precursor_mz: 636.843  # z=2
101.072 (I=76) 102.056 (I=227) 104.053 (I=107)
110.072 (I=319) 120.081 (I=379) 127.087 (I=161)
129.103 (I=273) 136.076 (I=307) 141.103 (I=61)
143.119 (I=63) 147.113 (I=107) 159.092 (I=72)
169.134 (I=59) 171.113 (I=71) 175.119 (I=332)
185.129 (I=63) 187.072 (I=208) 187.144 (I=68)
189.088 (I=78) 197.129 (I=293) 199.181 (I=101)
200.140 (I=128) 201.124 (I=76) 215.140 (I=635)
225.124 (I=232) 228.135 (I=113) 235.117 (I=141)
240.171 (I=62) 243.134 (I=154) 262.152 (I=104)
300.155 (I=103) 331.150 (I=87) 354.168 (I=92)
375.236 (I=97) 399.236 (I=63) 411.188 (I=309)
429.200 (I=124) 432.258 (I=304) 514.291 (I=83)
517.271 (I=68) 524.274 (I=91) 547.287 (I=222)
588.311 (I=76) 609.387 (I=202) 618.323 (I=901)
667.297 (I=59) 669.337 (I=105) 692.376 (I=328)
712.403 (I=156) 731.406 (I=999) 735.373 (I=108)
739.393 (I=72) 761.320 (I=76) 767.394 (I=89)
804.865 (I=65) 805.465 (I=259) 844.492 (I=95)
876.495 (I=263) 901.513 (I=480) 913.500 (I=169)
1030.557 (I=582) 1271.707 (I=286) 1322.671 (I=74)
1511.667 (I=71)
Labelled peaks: 175.119 y1 +R | 432.258 y4 +SVA | 547.287 y5 +D | 618.323 y6 +A | 731.406 y7 +I | 844.492 y8 +L | 901.513 y9 +G | 1030.557 y10 +E | 243.134 b2 +EI | 429.200 b4 +EG | 225.124 b2-H2O | 354.168 b3-H2O | 411.188 b4-H2O | 524.274 b5-H2O | 102.056 a1 | 215.140 a2 | 143.119 internal-GL-CO | 171.113 internal-GL | 185.129 internal-IA | 187.072 internal-EG | 300.155 internal-IEG
Candidates:
* EIEGLIADSVAR (near certain)
Mods: none
Chemical formula: C54H93N15O20
Calculated monoisotopic mass: 1271.6721 Da
Bonds covered: 8 of 11
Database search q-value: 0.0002
Residues the ladder does not order: E1-I2, S9-A11

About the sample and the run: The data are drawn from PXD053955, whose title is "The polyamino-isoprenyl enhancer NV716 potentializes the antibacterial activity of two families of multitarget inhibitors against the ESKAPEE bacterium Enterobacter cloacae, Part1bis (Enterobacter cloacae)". Sampled organism(s): Enterobacter cloacae. Experimental condition: strain: ATCC 23355; material: cell lysate; extract: streptavidin enrichment of click-labelled proteins. Digested with trypsin. The data come from Q Exactive Plus. Fragments with a clear isotope pattern were recalculated as singly charged ions.